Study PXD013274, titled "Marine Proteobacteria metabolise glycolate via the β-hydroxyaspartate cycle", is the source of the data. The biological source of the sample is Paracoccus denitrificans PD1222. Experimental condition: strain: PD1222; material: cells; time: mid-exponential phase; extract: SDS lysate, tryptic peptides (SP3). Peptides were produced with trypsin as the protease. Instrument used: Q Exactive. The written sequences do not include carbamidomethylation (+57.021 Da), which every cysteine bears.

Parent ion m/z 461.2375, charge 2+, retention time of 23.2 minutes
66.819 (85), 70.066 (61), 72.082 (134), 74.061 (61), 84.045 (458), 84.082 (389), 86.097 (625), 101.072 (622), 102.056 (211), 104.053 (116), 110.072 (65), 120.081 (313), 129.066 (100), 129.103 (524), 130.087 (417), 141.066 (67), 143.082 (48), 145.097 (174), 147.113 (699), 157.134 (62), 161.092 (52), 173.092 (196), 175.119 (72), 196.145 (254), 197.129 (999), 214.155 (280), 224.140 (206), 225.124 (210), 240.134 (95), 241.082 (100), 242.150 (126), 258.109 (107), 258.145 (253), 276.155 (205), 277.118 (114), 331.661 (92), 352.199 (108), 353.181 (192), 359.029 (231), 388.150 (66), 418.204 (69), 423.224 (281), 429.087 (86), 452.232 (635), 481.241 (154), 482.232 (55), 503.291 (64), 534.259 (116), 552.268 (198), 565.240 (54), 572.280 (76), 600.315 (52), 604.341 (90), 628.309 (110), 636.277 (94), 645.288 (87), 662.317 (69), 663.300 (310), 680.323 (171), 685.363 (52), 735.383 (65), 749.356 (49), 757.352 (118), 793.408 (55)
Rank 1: QLQEFEK (almost certain, 99%)
Chemical formula: C41H64N10O14 | Calculated monoisotopic mass: 920.4603 Da | Precursor error: +0.1 ppm | Matched intensity: 68% | Bonds covered: 6 of 6 | Organism: Paracoccus denitrificans | Order not fixed by the main ion series: none
Ions assigned: 147.11 [y1], 452.23 [parent-H2O^2+], 86.10 [imm(L/I)], 101.07 [a1], 129.10 [y1-H2O], 84.05 [imm(E-H2O)], 130.09 [y1-NH3], 84.08 [imm(K-NH3)], 120.08 [imm(F)], 663.30 [y5-NH3], 423.22 [y3], 214.16 [a2], 258.15 [y2-H2O], 102.06 [imm(E)], 225.12 [b2-NH3], 224.14 [b2-H2O], 276.16 [y2], 552.27 [y4], 353.18 [b3-NH3], 680.32 [y5], 481.24 [b4-H2O], 242.15 [b2], 757.35 [b6-H2O], 534.26 [y4-H2O], 277.12 [int EF], 628.31 [b5-H2O], 352.20 [b3-H2O], 258.11 [int QE], 331.66 [y5-H2O^2+], 662.32 [y5-H2O], 793.41 [y6]
Apparently also in the isolation window: TALAM(ox)GADR [z=2] - 173.09 [b2], 175.12 [y1], 418.20 [y4], 565.24 [y5], 636.28 [y6], 749.36 [y7]